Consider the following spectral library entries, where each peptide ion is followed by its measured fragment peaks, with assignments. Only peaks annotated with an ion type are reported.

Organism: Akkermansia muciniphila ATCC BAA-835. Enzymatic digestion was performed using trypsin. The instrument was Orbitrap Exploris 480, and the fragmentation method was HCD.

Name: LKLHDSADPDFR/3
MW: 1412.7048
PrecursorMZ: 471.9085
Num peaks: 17
110.071 10 immonium H
175.119 13 y1
213.087 9 internal-DP
251.150 13 internal-LH
253.093 7 internal-HD
267.637 37 y4 2+
304.182 9 b5 2+
322.187 100 y2
347.697 7 b6 2+
437.214 20 y3
440.730 18 b8 2+
530.226 13 y9 2+
534.267 86 y4
650.817 11 y11 2+
807.363 11 y7
880.454 12 b8
922.390 14 y8
Conf.: high